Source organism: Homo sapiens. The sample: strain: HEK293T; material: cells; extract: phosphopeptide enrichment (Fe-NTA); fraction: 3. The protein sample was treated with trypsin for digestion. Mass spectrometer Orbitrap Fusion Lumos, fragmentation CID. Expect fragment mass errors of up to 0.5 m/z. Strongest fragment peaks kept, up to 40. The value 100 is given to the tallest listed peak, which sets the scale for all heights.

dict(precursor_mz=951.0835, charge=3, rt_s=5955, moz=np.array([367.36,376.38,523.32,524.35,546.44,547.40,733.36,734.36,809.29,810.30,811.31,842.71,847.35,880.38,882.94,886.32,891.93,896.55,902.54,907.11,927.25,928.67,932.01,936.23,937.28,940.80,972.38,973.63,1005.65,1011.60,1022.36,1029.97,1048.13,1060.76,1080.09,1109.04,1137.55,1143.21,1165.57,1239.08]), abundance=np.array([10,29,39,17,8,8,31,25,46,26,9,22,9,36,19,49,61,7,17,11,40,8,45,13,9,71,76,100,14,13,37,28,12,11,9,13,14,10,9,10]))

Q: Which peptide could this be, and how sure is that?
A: (tmt)-DSDYVYPS(ph)LES(ph)DEDNPIFK(tmt)
Match confidence: 98%

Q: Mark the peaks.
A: y4++ at 367.36, y2 at 523.32, y2 isotope at 524.35, y7++ at 546.44, y4 at 733.36, b5 at 809.29, b5 isotope at 810.30, y5 at 847.35, y12-H2O++ at 882.94, y12++ at 891.93, b13-H3PO4++ at 896.55, b13-H2O++ at 936.23, y13++ at 940.80, b6 at 972.38, y14++ at 1022.36

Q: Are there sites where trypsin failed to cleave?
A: No missed cleavages.

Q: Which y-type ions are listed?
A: y2, y4, y5, y7, y12, y13 and y14.

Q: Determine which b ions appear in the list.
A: b5 and b6.

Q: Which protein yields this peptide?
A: Lysine-specific demethylase PHF2 (PHF2, O75151), residues 872 to 890.